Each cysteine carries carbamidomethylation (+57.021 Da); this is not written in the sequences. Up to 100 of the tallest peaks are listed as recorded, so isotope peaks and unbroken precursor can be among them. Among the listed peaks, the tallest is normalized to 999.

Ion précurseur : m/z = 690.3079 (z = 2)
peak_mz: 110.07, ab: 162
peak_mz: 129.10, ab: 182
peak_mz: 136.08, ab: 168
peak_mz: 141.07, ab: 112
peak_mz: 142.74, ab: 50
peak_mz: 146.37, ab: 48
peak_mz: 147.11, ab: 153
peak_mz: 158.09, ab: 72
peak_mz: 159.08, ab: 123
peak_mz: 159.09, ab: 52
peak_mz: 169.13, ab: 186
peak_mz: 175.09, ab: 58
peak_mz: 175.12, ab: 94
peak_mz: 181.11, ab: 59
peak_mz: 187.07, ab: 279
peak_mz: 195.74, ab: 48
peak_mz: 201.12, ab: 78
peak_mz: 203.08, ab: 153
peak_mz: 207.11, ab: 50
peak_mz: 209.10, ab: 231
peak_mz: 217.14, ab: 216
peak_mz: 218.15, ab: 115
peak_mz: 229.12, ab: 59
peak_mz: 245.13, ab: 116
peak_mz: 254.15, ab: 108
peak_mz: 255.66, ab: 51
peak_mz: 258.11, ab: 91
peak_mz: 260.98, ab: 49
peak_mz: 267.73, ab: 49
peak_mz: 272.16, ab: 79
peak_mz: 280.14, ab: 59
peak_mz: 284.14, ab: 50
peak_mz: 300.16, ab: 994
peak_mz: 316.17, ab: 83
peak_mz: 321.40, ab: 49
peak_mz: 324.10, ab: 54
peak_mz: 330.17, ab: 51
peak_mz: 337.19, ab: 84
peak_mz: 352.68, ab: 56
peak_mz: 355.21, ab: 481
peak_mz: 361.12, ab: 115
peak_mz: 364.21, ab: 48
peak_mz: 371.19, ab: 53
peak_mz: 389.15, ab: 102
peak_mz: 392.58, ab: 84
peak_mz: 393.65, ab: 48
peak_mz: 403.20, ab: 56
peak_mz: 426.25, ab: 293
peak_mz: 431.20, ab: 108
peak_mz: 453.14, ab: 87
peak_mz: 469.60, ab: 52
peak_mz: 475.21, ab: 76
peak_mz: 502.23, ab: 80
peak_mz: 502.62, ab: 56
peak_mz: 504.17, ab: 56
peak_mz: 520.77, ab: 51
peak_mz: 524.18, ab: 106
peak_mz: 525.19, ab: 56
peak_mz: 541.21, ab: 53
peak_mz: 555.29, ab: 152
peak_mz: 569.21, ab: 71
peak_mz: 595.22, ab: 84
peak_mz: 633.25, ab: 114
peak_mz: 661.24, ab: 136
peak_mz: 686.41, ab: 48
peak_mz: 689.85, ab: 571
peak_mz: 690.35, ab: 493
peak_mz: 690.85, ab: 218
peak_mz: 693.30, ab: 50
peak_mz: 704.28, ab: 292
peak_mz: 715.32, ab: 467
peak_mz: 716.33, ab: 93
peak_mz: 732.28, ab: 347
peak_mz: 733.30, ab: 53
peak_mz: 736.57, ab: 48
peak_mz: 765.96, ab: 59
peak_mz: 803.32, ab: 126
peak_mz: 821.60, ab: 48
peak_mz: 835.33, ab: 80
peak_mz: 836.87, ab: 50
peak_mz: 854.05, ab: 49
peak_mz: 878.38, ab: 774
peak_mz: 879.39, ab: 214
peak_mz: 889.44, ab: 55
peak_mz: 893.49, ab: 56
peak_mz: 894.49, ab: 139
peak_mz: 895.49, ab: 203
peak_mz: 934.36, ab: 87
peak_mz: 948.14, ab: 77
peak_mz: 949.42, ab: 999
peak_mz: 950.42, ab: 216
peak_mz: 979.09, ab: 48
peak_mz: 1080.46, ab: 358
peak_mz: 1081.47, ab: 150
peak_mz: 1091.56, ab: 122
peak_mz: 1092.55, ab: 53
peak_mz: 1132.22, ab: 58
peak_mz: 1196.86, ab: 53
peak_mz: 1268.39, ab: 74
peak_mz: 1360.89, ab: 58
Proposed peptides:
#1 ADLMAYCEAHAK, probability 99%
PTMs: only the fixed ones
Formula: C58H90N16O19S2
Calculated monoisotopic mass: 1378.6010 Da
Backbone bonds with an ion: 10 of 11
Source protein: Guanine nucleotide-binding protein G(I)/G(S)/G(O) subunit gamma-2 (GNG2, P59768)
Position in protein: 35-46
Order not shown by the fragments: A1-D2
Peak annotations:
949.42: y8
300.16: b3
878.38: y7
355.21: y3
715.32: y6
1080.46: y9
426.25: y4
187.07: b2
209.10: AH internal
217.14: LM-CO internal
950.42: y8 isotope
879.39: y7 isotope
129.10: y1-H2O
136.08: imm Y
110.07: imm H
203.08: MA internal
147.11: y1
555.29: y5
1081.47: y9 isotope
159.08: a2
245.13: LM internal
218.15: y2
361.12: CEA internal
431.20: b4
524.18: AYCE internal
716.33: y6 isotope
453.14: YCE internal
316.17: LMA internal
502.23: b5
272.16: a3
201.12: y2-NH3
475.21: y8++
229.12: DL internal
181.11: AH-CO internal
280.14: AHA internal
175.09: MA-CO internal
525.19: AYCE internal isotope
403.20: a4
324.10: YC internal

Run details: The sample under study is from Homo sapiens. Sample conditions: clinical group: histologically normal; time: adult; material: frontal cortex; extract: basic reversed-phase peptide fractionation; method: basic reversed-phase fractionation, LTQ Orbitrap Elite; fraction: 03. The peptide ions were fragmented by HCD.